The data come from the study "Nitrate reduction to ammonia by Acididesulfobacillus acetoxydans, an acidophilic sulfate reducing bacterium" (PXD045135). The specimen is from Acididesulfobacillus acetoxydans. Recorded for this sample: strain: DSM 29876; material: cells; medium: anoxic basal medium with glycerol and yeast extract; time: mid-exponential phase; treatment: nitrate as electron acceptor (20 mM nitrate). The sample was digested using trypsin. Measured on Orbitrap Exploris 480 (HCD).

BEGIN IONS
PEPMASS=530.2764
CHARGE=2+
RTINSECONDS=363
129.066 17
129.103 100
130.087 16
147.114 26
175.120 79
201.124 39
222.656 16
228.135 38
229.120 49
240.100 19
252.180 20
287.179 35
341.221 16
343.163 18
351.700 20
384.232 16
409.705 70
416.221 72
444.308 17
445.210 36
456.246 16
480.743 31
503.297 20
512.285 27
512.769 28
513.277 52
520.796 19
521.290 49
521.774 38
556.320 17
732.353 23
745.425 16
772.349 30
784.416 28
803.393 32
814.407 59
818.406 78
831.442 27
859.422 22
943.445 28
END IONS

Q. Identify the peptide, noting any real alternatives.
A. {"VEEEERIR": "99%"}

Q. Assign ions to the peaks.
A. 175.120: y1 | 444.308: y3 | 287.179: y4^2 | 351.700: y5^2 | 831.442: y6 | 416.221: y6^2 | 480.743: y7^2 | 229.120: b2 | 772.349: b6 | 556.320: y4-17 | 814.407: y6-17 | 943.445: y7-17 | 201.124: a2

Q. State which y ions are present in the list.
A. y1, y3, y4, y5, y6 and y7.

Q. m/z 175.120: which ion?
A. mz=175.120; ion=y1; description=the last residue (R), charge 1+

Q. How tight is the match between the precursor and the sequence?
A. The computed m/z is 530.2751; the error is therefore +2.5 ppm.

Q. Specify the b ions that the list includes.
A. b2 and b6.